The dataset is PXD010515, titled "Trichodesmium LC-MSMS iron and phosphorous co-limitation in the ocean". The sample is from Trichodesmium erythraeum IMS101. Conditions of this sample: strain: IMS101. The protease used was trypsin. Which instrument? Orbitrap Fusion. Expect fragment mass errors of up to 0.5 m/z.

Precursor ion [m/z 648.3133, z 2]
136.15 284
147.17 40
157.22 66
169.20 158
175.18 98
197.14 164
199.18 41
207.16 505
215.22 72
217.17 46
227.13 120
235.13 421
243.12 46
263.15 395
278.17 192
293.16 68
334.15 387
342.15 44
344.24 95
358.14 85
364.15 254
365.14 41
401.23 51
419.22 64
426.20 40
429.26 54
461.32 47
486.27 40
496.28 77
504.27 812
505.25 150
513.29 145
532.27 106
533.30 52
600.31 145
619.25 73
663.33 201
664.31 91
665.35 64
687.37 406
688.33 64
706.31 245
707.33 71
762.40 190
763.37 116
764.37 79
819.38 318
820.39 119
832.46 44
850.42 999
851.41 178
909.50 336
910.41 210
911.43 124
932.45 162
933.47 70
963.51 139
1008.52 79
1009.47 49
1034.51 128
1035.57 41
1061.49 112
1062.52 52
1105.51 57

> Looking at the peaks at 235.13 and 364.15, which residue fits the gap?
Observed 129.02, residue mass 129.04, matched to glutamate (E).

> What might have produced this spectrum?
{"AYEILSDPEMK": 0.99}

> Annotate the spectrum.
y1 +K = 147.17 | y2 +M = 278.17 | y4 +PE = 504.27 | y5 +D = 619.25 | y6 +S = 706.31 | y7 +L = 819.38 | y8 +I = 932.45 | y9 +E = 1061.49 | b2 +AY = 235.13 | b3 +E = 364.15 | y4-H2O = 486.27 | y7-H2O^2+ = 401.23 | b2-H2O = 217.17 | a2 = 207.16 | imm Y = 136.15 | b3 isotope = 365.14 | y4 isotope = 505.25 | y6 isotope = 707.33 | y7 isotope = 820.39 | y8 isotope = 933.47 | y9 isotope = 1062.52